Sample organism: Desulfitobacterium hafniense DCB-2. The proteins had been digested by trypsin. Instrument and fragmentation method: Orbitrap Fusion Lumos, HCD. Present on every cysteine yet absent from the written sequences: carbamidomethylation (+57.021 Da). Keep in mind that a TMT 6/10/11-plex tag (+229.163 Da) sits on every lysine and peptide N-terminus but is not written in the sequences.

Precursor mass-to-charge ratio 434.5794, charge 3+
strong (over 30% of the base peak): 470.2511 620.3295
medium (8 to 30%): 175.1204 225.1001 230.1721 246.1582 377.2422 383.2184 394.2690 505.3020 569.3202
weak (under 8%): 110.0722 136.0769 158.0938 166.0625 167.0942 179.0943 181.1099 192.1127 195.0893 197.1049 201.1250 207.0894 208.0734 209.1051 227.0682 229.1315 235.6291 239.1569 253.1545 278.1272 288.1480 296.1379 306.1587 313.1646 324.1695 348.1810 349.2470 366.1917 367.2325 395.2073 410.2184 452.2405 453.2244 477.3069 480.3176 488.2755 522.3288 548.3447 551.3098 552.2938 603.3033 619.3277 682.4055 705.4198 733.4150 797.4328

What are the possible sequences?
FQDIVSHAR
Match confidence: 0.99

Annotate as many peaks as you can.
y1 175.1204; y2 246.1582; y3 383.2184; y3²⁺ 192.1127; y4 470.2511; y4²⁺ 235.6291; y5 569.3202; y6 682.4055; y7 797.4328; b1 377.2422; b2 505.3020; b3 620.3295; b4 733.4150; y1-NH3 158.0938; y2-NH3 229.1315; y3-NH3 366.1917; y4-H2O 452.2405; y4-NH3 453.2244; y5-H2O 551.3098; y5-NH3 552.2938; b2-NH3 488.2755; b3-NH3 603.3033; a1 349.2470; a2 477.3069; a4 705.4198; internal-HA-CO 181.1099; internal-SH-CO 197.1049; internal-SH-H2O 207.0894; internal-HA 209.1051; internal-SH 225.1001; internal-SHA-H2O 278.1272; internal-SHA 296.1379; internal-VSH-H2O 306.1587; internal-VSH 324.1695; internal-VSHA 395.2073; immonium H 110.0722; intact tag 230.1721

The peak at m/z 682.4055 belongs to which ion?
mz=682.4055; ion=y6; description=the last 6 residues (IVSHAR), charge 1+

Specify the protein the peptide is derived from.
RNA methyltransferase, TrmH family, group 3 (Dhaf_0401, B8G1U5), residues 36 to 44.

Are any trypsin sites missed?
Missed cleavages: none.

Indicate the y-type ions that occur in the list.
y1, y2, y3, y4, y5, y6 and y7.